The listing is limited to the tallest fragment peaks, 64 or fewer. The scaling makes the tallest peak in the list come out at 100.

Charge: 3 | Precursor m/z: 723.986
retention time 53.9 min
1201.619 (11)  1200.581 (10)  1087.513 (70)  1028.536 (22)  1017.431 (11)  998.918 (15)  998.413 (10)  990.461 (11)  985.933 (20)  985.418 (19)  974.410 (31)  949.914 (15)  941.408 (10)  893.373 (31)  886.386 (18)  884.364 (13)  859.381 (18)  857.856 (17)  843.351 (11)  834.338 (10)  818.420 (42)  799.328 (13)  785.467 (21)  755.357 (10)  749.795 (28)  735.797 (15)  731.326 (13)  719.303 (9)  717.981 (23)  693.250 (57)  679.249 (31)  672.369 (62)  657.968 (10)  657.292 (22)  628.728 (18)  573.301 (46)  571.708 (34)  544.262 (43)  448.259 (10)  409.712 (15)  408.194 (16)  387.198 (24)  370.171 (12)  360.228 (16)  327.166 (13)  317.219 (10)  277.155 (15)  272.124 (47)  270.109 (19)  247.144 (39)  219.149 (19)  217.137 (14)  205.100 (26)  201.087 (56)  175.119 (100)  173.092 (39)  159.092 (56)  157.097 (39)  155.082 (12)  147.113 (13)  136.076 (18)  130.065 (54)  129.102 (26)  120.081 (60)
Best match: AEALASQASC(cam)DNEIVSVPDR with a potassium ion in place of a proton (+37.956 Da) (unlocalised) (90%)
Neutral mass: 2168.936 Da
Peak assignments: 173.092 a2 | 175.119 y1 | 201.087 b2 | 272.124 b3 | 370.171 y3-17 | 387.198 y3 | 573.301 y5 | 657.292 y18^3 | 672.369 y6 | 717.981 precursor-18^3 | 857.856 y15^2 | 884.364 y16-18^2 | 893.373 y16^2 | 941.408 y17-17^2 | 949.914 y17^2 | 1028.536 y9

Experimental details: This sample is of Dicentrarchus labrax origin. Sample details: material: blood serum. The digest was prepared with trypsin. Instrument: Orbitrap Exploris 480.